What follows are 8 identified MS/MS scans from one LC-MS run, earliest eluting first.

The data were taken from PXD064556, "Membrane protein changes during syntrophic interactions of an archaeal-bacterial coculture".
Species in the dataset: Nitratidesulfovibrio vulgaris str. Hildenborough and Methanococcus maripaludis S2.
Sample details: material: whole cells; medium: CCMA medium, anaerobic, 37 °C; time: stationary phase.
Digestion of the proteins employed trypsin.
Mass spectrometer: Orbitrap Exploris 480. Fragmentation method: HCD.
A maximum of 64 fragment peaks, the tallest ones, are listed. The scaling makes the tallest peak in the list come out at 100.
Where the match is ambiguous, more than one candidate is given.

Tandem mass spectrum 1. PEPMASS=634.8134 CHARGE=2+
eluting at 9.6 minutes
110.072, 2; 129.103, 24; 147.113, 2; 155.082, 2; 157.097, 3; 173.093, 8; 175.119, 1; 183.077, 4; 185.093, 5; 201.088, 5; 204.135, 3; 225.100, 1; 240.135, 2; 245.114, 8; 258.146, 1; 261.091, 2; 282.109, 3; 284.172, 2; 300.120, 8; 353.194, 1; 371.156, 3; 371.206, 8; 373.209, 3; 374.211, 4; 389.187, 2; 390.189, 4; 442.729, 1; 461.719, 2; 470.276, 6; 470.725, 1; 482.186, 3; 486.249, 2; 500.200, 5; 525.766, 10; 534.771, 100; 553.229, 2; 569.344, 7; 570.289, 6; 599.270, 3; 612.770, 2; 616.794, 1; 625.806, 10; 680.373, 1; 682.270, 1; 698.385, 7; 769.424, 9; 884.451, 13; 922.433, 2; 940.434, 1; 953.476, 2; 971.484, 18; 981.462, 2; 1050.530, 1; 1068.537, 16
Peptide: EAPSDAEVVSHK
P(correct): 0.99
Explained intensity: 88%
Peak assignments:
110.072, 2 <imm(H)>; 129.103, 24 <y1-H2O>; 147.113, 2 <y1>; 155.082, 2 <n/a>; 157.097, 3 <internal PS-CO>; 173.093, 8 <a2>; 175.119, 1 <n/a>; 183.077, 4 <b2-H2O>; 185.093, 5 <internal PS>; 201.088, 5 <b2>; 204.135, 3 <n/a>; 225.100, 1 <internal SH>; 240.135, 2 <n/a>; 245.114, 8 <n/a>; 258.146, 1 <n/a>; 261.091, 2 <n/a>; 282.109, 3 <internal PSD-H2O>; 284.172, 2 <y2>; 300.120, 8 <internal PSD>; 353.194, 1 <y3-H2O>; 371.156, 3 <internal APSD>; 371.206, 8 <y3>; 373.209, 3 <n/a>; 374.211, 4 <n/a>; 389.187, 2 <n/a>; 390.189, 4 <n/a>; 442.729, 1 <y8 2+>; 461.719, 2 <n/a>; 470.276, 6 <y4>; 470.725, 1 <n/a>; 482.186, 3 <b5-H2O>; 486.249, 2 <y9 2+>; 500.200, 5 <b5>; 525.766, 10 <y10-H2O 2+>; 534.771, 100 <y10 2+>; 553.229, 2 <b6-H2O>; 569.344, 7 <y5>; 570.289, 6 <y11 2+>; 599.270, 3 <internal PSDAEV>; 612.770, 2 <n/a>; 616.794, 1 <n/a>; 625.806, 10 <p-H2O 2+>; 680.373, 1 <y6-H2O>; 682.270, 1 <b7-H2O>; 698.385, 7 <y6>; 769.424, 9 <y7>; 884.451, 13 <y8>; 922.433, 2 <n/a>; 940.434, 1 <n/a>; 953.476, 2 <y9-H2O>; 971.484, 18 <y9>; 981.462, 2 <n/a>; 1050.530, 1 <y10-H2O>; 1068.537, 16 <y10>

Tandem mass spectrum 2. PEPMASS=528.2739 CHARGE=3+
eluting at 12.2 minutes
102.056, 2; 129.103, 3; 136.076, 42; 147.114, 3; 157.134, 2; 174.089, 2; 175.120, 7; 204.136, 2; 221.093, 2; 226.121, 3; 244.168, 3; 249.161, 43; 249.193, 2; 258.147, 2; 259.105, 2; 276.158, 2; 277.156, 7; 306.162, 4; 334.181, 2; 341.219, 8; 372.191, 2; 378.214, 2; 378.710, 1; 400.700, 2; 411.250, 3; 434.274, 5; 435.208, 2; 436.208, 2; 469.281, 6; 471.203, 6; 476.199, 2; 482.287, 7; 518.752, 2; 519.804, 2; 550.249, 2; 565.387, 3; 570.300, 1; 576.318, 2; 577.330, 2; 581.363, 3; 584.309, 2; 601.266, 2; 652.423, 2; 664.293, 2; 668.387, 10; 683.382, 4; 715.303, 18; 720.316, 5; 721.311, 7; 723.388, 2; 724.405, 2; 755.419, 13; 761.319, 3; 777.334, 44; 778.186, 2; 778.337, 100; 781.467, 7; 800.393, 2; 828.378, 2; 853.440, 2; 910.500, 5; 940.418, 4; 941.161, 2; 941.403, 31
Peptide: EREGENISSVAHVR
P(correct): 0.90
Explained intensity: 15%
Peak assignments:
102.056, 2 <a1>; 129.103, 3 <n/a>; 136.076, 42 <n/a>; 147.114, 3 <n/a>; 157.134, 2 <n/a>; 174.089, 2 <n/a>; 175.120, 7 <y1>; 204.136, 2 <n/a>; 221.093, 2 <n/a>; 226.121, 3 <n/a>; 244.168, 3 <n/a>; 249.161, 43 <n/a>; 249.193, 2 <n/a>; 258.147, 2 <n/a>; 259.105, 2 <n/a>; 276.158, 2 <n/a>; 277.156, 7 <n/a>; 306.162, 4 <n/a>; 334.181, 2 <n/a>; 341.219, 8 <n/a>; 372.191, 2 <n/a>; 378.214, 2 <y7 2+>; 378.710, 1 <n/a>; 400.700, 2 <n/a>; 411.250, 3 <y3>; 434.274, 5 <n/a>; 435.208, 2 <n/a>; 436.208, 2 <n/a>; 469.281, 6 <n/a>; 471.203, 6 <n/a>; 476.199, 2 <n/a>; 482.287, 7 <y4>; 518.752, 2 <n/a>; 519.804, 2 <n/a>; 550.249, 2 <n/a>; 565.387, 3 <n/a>; 570.300, 1 <n/a>; 576.318, 2 <n/a>; 577.330, 2 <n/a>; 581.363, 3 <y5>; 584.309, 2 <n/a>; 601.266, 2 <b5>; 652.423, 2 <n/a>; 664.293, 2 <n/a>; 668.387, 10 <y6>; 683.382, 4 <n/a>; 715.303, 18 <b6>; 720.316, 5 <n/a>; 721.311, 7 <n/a>; 723.388, 2 <n/a>; 724.405, 2 <n/a>; 755.419, 13 <y7>; 761.319, 3 <n/a>; 777.334, 44 <n/a>; 778.186, 2 <n/a>; 778.337, 100 <n/a>; 781.467, 7 <n/a>; 800.393, 2 <a7>; 828.378, 2 <b7>; 853.440, 2 <n/a>; 910.500, 5 <n/a>; 940.418, 4 <n/a>; 941.161, 2 <n/a>; 941.403, 31 <n/a>

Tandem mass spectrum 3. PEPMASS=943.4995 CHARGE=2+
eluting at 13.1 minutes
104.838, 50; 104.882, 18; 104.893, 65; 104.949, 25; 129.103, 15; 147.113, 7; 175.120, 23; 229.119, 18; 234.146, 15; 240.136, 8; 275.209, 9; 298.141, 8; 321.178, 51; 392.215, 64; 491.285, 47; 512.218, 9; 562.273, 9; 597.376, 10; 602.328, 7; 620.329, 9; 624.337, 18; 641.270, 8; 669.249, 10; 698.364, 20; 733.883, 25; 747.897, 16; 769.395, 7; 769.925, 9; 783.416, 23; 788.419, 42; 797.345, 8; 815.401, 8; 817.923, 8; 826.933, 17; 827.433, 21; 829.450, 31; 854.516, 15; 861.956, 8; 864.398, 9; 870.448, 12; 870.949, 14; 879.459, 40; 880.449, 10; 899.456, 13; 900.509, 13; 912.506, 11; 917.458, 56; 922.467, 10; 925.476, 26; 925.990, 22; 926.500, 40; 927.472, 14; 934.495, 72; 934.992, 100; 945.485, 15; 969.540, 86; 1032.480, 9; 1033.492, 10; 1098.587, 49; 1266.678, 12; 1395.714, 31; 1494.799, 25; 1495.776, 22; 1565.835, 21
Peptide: VELVREKDEPAEVASSK
P(correct): 0.99
Explained intensity: 63%
Peak assignments:
104.838, 50 <n/a>; 104.882, 18 <n/a>; 104.893, 65 <n/a>; 104.949, 25 <n/a>; 129.103, 15 <y1-H2O>; 147.113, 7 <y1>; 175.120, 23 <n/a>; 229.119, 18 <b2>; 234.146, 15 <y2>; 240.136, 8 <n/a>; 275.209, 9 <n/a>; 298.141, 8 <internal EPA>; 321.178, 51 <y3>; 392.215, 64 <y4>; 491.285, 47 <y5>; 512.218, 9 <n/a>; 562.273, 9 <n/a>; 597.376, 10 <b5>; 602.328, 7 <n/a>; 620.329, 9 <y6>; 624.337, 18 <n/a>; 641.270, 8 <n/a>; 669.249, 10 <n/a>; 698.364, 20 <b12 2+>; 733.883, 25 <n/a>; 747.897, 16 <b13 2+>; 769.395, 7 <n/a>; 769.925, 9 <n/a>; 783.416, 23 <b14 2+>; 788.419, 42 <y8>; 797.345, 8 <n/a>; 815.401, 8 <n/a>; 817.923, 8 <b15-H2O 2+>; 826.933, 17 <b15 2+>; 827.433, 21 <b15 2+ M+1>; 829.450, 31 <y15 2+>; 854.516, 15 <b7>; 861.956, 8 <n/a>; 864.398, 9 <n/a>; 870.448, 12 <b16 2+>; 870.949, 14 <b16 2+ M+1>; 879.459, 40 <n/a>; 880.449, 10 <n/a>; 899.456, 13 <y9-H2O>; 900.509, 13 <n/a>; 912.506, 11 <n/a>; 917.458, 56 <y9>; 922.467, 10 <n/a>; 925.476, 26 <n/a>; 925.990, 22 <n/a>; 926.500, 40 <n/a>; 927.472, 14 <n/a>; 934.495, 72 <p-H2O 2+>; 934.992, 100 <p-NH3 2+>; 945.485, 15 <n/a>; 969.540, 86 <b8>; 1032.480, 9 <y10>; 1033.492, 10 <y10 M+1>; 1098.587, 49 <b9>; 1266.678, 12 <b11>; 1395.714, 31 <b12>; 1494.799, 25 <b13>; 1495.776, 22 <n/a>; 1565.835, 21 <b14>

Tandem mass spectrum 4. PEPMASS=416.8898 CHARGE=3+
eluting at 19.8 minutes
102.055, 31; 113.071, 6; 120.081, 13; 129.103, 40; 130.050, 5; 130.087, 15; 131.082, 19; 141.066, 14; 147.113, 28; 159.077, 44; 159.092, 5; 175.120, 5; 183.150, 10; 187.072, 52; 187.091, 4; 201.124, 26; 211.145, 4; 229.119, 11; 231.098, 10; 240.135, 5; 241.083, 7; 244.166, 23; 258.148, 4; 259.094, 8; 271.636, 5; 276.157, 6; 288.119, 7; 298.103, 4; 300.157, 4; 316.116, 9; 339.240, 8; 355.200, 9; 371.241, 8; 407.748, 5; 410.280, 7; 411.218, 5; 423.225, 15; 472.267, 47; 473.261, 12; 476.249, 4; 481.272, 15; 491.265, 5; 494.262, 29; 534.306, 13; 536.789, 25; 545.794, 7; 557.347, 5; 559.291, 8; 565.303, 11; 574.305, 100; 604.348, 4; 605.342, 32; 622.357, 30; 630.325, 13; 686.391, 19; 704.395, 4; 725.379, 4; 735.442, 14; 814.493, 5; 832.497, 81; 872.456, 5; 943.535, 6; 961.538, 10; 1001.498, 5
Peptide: TGEEPLKAFEK
P(correct): 0.99
Explained intensity: 77%
Peak assignments:
102.055, 31 <imm(E)>; 113.071, 6 <n/a>; 120.081, 13 <imm(F)>; 129.103, 40 <y1-H2O>; 130.050, 5 <n/a>; 130.087, 15 <y1-NH3>; 131.082, 19 <a2>; 141.066, 14 <b2-H2O>; 147.113, 28 <y1>; 159.077, 44 <b2>; 159.092, 5 <n/a>; 175.120, 5 <n/a>; 183.150, 10 <internal PL-CO>; 187.072, 52 <internal GE>; 187.091, 4 <n/a>; 201.124, 26 <n/a>; 211.145, 4 <internal PL>; 229.119, 11 <n/a>; 231.098, 10 <internal EE-CO>; 240.135, 5 <n/a>; 241.083, 7 <internal EE-H2O>; 244.166, 23 <n/a>; 258.148, 4 <y2-H2O>; 259.094, 8 <internal EE>; 271.636, 5 <n/a>; 276.157, 6 <y2>; 288.119, 7 <b3>; 298.103, 4 <internal GEE-H2O>; 300.157, 4 <n/a>; 316.116, 9 <internal GEE>; 339.240, 8 <internal PLK>; 355.200, 9 <n/a>; 371.241, 8 <n/a>; 407.748, 5 <y7-H2O 2+>; 410.280, 7 <internal PLKA>; 411.218, 5 <n/a>; 423.225, 15 <y3>; 472.267, 47 <y8-H2O 2+>; 473.261, 12 <n/a>; 476.249, 4 <y4-H2O>; 481.272, 15 <y8 2+>; 491.265, 5 <n/a>; 494.262, 29 <y4>; 534.306, 13 <n/a>; 536.789, 25 <y9-H2O 2+>; 545.794, 7 <y9 2+>; 557.347, 5 <internal PLKAF>; 559.291, 8 <n/a>; 565.303, 11 <y10-H2O 2+>; 574.305, 100 <y10 2+>; 604.348, 4 <y5-H2O>; 605.342, 32 <n/a>; 622.357, 30 <y5>; 630.325, 13 <n/a>; 686.391, 19 <internal PLKAFE>; 704.395, 4 <n/a>; 725.379, 4 <n/a>; 735.442, 14 <y6>; 814.493, 5 <n/a>; 832.497, 81 <y7>; 872.456, 5 <n/a>; 943.535, 6 <y8-H2O>; 961.538, 10 <y8>; 1001.498, 5 <n/a>

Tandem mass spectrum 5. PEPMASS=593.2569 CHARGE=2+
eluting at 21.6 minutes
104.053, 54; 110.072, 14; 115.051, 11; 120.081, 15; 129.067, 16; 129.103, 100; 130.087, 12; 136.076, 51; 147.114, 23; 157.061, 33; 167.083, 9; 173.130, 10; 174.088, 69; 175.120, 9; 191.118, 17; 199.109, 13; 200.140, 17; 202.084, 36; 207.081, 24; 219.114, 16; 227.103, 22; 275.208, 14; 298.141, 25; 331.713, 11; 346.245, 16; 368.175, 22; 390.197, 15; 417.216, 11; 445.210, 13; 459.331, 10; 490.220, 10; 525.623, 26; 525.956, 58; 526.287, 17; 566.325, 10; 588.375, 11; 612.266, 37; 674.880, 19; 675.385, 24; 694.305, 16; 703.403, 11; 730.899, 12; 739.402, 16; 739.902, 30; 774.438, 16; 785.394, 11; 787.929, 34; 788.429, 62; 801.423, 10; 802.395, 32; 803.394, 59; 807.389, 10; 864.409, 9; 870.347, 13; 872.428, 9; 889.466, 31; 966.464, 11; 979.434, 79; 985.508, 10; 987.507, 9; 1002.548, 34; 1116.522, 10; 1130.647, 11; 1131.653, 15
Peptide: VMHPGDGLGDMG
P(correct): 0.90
Explained intensity: 16%
Peak assignments:
104.053, 54 <imm(M)>; 110.072, 14 <imm(H)>; 115.051, 11 <n/a>; 120.081, 15 <n/a>; 129.067, 16 <n/a>; 129.103, 100 <n/a>; 130.087, 12 <n/a>; 136.076, 51 <n/a>; 147.114, 23 <n/a>; 157.061, 33 <n/a>; 167.083, 9 <n/a>; 173.130, 10 <n/a>; 174.088, 69 <n/a>; 175.120, 9 <n/a>; 191.118, 17 <n/a>; 199.109, 13 <n/a>; 200.140, 17 <n/a>; 202.084, 36 <n/a>; 207.081, 24 <y2>; 219.114, 16 <n/a>; 227.103, 22 <n/a>; 275.208, 14 <n/a>; 298.141, 25 <n/a>; 331.713, 11 <n/a>; 346.245, 16 <n/a>; 368.175, 22 <b3>; 390.197, 15 <n/a>; 417.216, 11 <n/a>; 445.210, 13 <n/a>; 459.331, 10 <n/a>; 490.220, 10 <b10 2+>; 525.623, 26 <n/a>; 525.956, 58 <n/a>; 526.287, 17 <n/a>; 566.325, 10 <n/a>; 588.375, 11 <n/a>; 612.266, 37 <n/a>; 674.880, 19 <n/a>; 675.385, 24 <n/a>; 694.305, 16 <b7>; 703.403, 11 <n/a>; 730.899, 12 <n/a>; 739.402, 16 <n/a>; 739.902, 30 <n/a>; 774.438, 16 <n/a>; 785.394, 11 <n/a>; 787.929, 34 <n/a>; 788.429, 62 <n/a>; 801.423, 10 <n/a>; 802.395, 32 <n/a>; 803.394, 59 <n/a>; 807.389, 10 <b8>; 864.409, 9 <b9>; 870.347, 13 <n/a>; 872.428, 9 <n/a>; 889.466, 31 <n/a>; 966.464, 11 <n/a>; 979.434, 79 <b10>; 985.508, 10 <n/a>; 987.507, 9 <n/a>; 1002.548, 34 <n/a>; 1116.522, 10 <n/a>; 1130.647, 11 <n/a>; 1131.653, 15 <n/a>
Further peaks fit a co-eluting peptide: NSPEAFKLDADEIAKK/3 at m/z 592.65, with y1 147.114, b2 202.084, y2 275.208, y3 346.245, y4 459.331, y5 588.375, y6 703.403, y7 774.438, y8 889.466, y9 1002.548, y10 1130.647

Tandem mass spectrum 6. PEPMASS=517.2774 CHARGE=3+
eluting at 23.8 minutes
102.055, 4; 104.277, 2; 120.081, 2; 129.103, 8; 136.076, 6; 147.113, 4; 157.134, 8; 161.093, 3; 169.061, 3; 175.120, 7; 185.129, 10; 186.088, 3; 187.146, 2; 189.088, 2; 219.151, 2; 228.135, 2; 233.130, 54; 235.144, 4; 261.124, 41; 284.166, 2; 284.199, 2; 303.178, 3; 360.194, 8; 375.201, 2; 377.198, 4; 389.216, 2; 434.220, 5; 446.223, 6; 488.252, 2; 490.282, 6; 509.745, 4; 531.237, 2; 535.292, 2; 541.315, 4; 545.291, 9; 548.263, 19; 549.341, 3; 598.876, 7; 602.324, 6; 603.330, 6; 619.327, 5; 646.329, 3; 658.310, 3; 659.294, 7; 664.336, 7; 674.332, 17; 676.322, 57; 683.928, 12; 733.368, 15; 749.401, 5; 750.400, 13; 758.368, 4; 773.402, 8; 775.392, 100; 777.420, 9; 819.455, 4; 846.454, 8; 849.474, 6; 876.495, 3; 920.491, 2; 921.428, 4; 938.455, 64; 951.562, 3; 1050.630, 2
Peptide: RMTGVEVLEEMKK
P(correct): 0.90
Explained intensity: 13%
Peak assignments:
102.055, 4 <imm(E)>; 104.277, 2 <n/a>; 120.081, 2 <n/a>; 129.103, 8 <y1-H2O>; 136.076, 6 <n/a>; 147.113, 4 <y1>; 157.134, 8 <n/a>; 161.093, 3 <n/a>; 169.061, 3 <n/a>; 175.120, 7 <n/a>; 185.129, 10 <n/a>; 186.088, 3 <n/a>; 187.146, 2 <n/a>; 189.088, 2 <n/a>; 219.151, 2 <n/a>; 228.135, 2 <n/a>; 233.130, 54 <n/a>; 235.144, 4 <n/a>; 261.124, 41 <n/a>; 284.166, 2 <n/a>; 284.199, 2 <n/a>; 303.178, 3 <n/a>; 360.194, 8 <n/a>; 375.201, 2 <n/a>; 377.198, 4 <n/a>; 389.216, 2 <y6 2+>; 434.220, 5 <n/a>; 446.223, 6 <b4>; 488.252, 2 <n/a>; 490.282, 6 <n/a>; 509.745, 4 <n/a>; 531.237, 2 <n/a>; 535.292, 2 <y4>; 541.315, 4 <n/a>; 545.291, 9 <b5>; 548.263, 19 <n/a>; 549.341, 3 <n/a>; 598.876, 7 <n/a>; 602.324, 6 <n/a>; 603.330, 6 <n/a>; 619.327, 5 <n/a>; 646.329, 3 <y5-H2O>; 658.310, 3 <n/a>; 659.294, 7 <n/a>; 664.336, 7 <y5>; 674.332, 17 <b6>; 676.322, 57 <n/a>; 683.928, 12 <n/a>; 733.368, 15 <n/a>; 749.401, 5 <n/a>; 750.400, 13 <n/a>; 758.368, 4 <n/a>; 773.402, 8 <b7>; 775.392, 100 <n/a>; 777.420, 9 <y6>; 819.455, 4 <n/a>; 846.454, 8 <n/a>; 849.474, 6 <n/a>; 876.495, 3 <y7>; 920.491, 2 <n/a>; 921.428, 4 <n/a>; 938.455, 64 <n/a>; 951.562, 3 <n/a>; 1050.630, 2 <n/a>
Further peaks fit a co-eluting peptide: STLNEIMAR/2 at m/z 517.77, with y1 175.120, b2 189.088, y3 377.198, y4 490.282, y5 619.327, y6 733.368, y7 846.454

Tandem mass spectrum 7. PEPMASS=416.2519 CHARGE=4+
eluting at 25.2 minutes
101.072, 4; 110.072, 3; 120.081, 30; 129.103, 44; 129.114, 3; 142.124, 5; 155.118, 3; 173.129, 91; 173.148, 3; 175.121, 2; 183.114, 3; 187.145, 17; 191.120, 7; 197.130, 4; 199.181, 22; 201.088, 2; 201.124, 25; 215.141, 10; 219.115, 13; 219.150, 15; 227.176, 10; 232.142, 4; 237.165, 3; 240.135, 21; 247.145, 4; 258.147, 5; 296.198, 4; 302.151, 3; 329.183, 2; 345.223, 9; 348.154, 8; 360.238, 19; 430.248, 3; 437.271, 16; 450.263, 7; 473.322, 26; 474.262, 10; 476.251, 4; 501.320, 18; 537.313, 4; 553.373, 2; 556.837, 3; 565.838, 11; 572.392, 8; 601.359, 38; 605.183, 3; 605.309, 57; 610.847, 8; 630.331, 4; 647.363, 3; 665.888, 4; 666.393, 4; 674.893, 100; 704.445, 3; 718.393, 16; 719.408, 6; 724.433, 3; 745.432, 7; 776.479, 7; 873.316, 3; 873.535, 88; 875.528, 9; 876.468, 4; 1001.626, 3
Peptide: ITVFAEKPGFVIGRK
P(correct): 0.99
Explained intensity: 76%
Peak assignments:
101.072, 4 <n/a>; 110.072, 3 <n/a>; 120.081, 30 <imm(F)>; 129.103, 44 <y1-H2O>; 129.114, 3 <imm(R)>; 142.124, 5 <n/a>; 155.118, 3 <n/a>; 173.129, 91 <internal TV-CO>; 173.148, 3 <n/a>; 175.121, 2 <n/a>; 183.114, 3 <internal TV-H2O>; 187.145, 17 <a2>; 191.120, 7 <internal FA-CO>; 197.130, 4 <b2-H2O>; 199.181, 22 <n/a>; 201.088, 2 <internal AE>; 201.124, 25 <internal TV>; 215.141, 10 <b2>; 219.115, 13 <internal FA>; 219.150, 15 <internal VF-CO>; 227.176, 10 <n/a>; 232.142, 4 <n/a>; 237.165, 3 <y4 2+>; 240.135, 21 <internal EK-H2O>; 247.145, 4 <internal VF>; 258.147, 5 <internal EK>; 296.198, 4 <b3-H2O>; 302.151, 3 <internal PGF>; 329.183, 2 <internal AEK>; 345.223, 9 <n/a>; 348.154, 8 <n/a>; 360.238, 19 <y3>; 430.248, 3 <internal KPGF>; 437.271, 16 <y8 2+>; 450.263, 7 <y12 3+>; 473.322, 26 <y4>; 474.262, 10 <n/a>; 476.251, 4 <internal FAEK>; 501.320, 18 <y9 2+>; 537.313, 4 <n/a>; 553.373, 2 <n/a>; 556.837, 3 <y10-H2O 2+>; 565.838, 11 <y10 2+>; 572.392, 8 <y5>; 601.359, 38 <y11 2+>; 605.183, 3 <n/a>; 605.309, 57 <n/a>; 610.847, 8 <n/a>; 630.331, 4 <n/a>; 647.363, 3 <n/a>; 665.888, 4 <y12-H2O 2+>; 666.393, 4 <y12-H2O 2+ M+1>; 674.893, 100 <y12 2+>; 704.445, 3 <n/a>; 718.393, 16 <n/a>; 719.408, 6 <n/a>; 724.433, 3 <y13 2+>; 745.432, 7 <n/a>; 776.479, 7 <y7>; 873.316, 3 <n/a>; 873.535, 88 <y8>; 875.528, 9 <n/a>; 876.468, 4 <n/a>; 1001.626, 3 <y9>

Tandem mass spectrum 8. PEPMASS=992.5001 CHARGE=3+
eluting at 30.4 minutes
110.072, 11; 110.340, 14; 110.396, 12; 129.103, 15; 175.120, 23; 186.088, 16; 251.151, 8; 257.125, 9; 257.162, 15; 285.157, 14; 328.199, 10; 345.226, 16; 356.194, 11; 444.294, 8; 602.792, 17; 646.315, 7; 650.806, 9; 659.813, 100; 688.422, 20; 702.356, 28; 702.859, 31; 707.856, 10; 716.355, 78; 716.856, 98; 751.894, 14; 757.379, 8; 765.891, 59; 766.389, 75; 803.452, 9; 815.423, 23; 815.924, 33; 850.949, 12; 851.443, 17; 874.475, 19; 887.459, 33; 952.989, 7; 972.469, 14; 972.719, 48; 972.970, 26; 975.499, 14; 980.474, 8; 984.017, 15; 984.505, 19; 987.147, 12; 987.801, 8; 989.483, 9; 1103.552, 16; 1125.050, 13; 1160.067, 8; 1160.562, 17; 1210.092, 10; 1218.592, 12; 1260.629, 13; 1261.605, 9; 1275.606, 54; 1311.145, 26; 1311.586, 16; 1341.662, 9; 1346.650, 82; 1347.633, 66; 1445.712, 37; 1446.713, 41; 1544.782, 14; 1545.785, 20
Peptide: GGAVATTVAHDSHNIVVAGDNDADMLVAVR
P(correct): 0.99
Explained intensity: 64%
Peak assignments:
110.072, 11 <imm(H)>; 110.340, 14 <n/a>; 110.396, 12 <n/a>; 129.103, 15 <n/a>; 175.120, 23 <y1>; 186.088, 16 <b3>; 251.151, 8 <n/a>; 257.125, 9 <n/a>; 257.162, 15 <y2-NH3>; 285.157, 14 <b4>; 328.199, 10 <y3-NH3>; 345.226, 16 <y3>; 356.194, 11 <b5>; 444.294, 8 <y4>; 602.792, 17 <b13 2+>; 646.315, 7 <n/a>; 650.806, 9 <b14-H2O 2+>; 659.813, 100 <b14 2+>; 688.422, 20 <y6>; 702.356, 28 <n/a>; 702.859, 31 <n/a>; 707.856, 10 <n/a>; 716.355, 78 <b15 2+>; 716.856, 98 <b15 2+ M+1>; 751.894, 14 <n/a>; 757.379, 8 <b16-NH3 2+>; 765.891, 59 <b16 2+>; 766.389, 75 <b16 2+ M+1>; 803.452, 9 <y7>; 815.423, 23 <b17 2+>; 815.924, 33 <b17 2+ M+1>; 850.949, 12 <b18 2+>; 851.443, 17 <n/a>; 874.475, 19 <n/a>; 887.459, 33 <n/a>; 952.989, 7 <n/a>; 972.469, 14 <n/a>; 972.719, 48 <n/a>; 972.970, 26 <n/a>; 975.499, 14 <n/a>; 980.474, 8 <b11>; 984.017, 15 <n/a>; 984.505, 19 <n/a>; 987.147, 12 <n/a>; 987.801, 8 <n/a>; 989.483, 9 <n/a>; 1103.552, 16 <y10>; 1125.050, 13 <n/a>; 1160.067, 8 <y22 2+>; 1160.562, 17 <y22 2+ M+1>; 1210.092, 10 <n/a>; 1218.592, 12 <y11>; 1260.629, 13 <n/a>; 1261.605, 9 <n/a>; 1275.606, 54 <y12>; 1311.145, 26 <n/a>; 1311.586, 16 <n/a>; 1341.662, 9 <n/a>; 1346.650, 82 <y13>; 1347.633, 66 <n/a>; 1445.712, 37 <y14>; 1446.713, 41 <y14 M+1>; 1544.782, 14 <y15>; 1545.785, 20 <y15 M+1>